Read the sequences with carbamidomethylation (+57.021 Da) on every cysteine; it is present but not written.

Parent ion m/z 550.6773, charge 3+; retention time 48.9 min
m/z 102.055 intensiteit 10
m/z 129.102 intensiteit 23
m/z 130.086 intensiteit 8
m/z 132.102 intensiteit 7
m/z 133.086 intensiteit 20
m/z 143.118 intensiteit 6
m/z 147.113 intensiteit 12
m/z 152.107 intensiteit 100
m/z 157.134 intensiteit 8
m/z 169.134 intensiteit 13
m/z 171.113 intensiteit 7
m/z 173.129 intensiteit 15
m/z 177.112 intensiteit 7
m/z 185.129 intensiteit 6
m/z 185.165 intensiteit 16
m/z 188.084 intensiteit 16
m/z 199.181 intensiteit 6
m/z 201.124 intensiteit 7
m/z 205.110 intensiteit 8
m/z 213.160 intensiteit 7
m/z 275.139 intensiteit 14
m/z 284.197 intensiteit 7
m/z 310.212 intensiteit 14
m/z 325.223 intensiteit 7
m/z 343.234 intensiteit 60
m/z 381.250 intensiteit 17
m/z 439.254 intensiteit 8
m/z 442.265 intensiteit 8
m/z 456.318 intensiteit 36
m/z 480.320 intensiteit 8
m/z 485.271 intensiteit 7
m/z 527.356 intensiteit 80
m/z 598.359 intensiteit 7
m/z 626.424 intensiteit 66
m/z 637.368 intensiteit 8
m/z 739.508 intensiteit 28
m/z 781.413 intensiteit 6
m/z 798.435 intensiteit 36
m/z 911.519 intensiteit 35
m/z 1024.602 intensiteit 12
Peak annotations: [(527.356, "y4"), (626.424, "y5"), (343.234, "y2"), (798.435, "b7"), (456.318, "y3"), (911.519, "b8"), (739.508, "y6"), (129.102, "y1-H2O"), (381.250, "int. ALK(cr)"), (185.165, "int. LV-CO"), (310.212, "int. LK(cr)"), (1024.602, "b9"), (147.113, "y1"), (102.055, "imm. E"), (157.134, "int. AL-CO"), (130.086, "y1-NH3"), (480.320, "int. VALK(cr)"), (485.271, "b4"), (171.113, "int. VA"), (284.197, "int. LVA"), (598.359, "b5"), (213.160, "int. LV"), (325.223, "y2-H2O"), (177.112, "b3-H2O 2+"), (781.413, "b7-NH3"), (185.129, "int. AL"), (143.118, "int. VA-CO")]
ID: LKENLEALLVALK(cr)K (99%)
Modifications: crotonylation on K13; Precursor error: -1.6 ppm; Intensity explained: 70%; Source protein: Large ribosomal subunit protein uL1 (rplA, P0A7L2); Location: 185-198; Taxon: Escherichia coli

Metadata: Organism: Escherichia coli. Conditions of this sample: material: whole-cell protein; genotype: wild type; extract: crotonyl-lysine peptide enrichment. Digestion enzyme: trypsin. Acquisition: HCD on Q Exactive.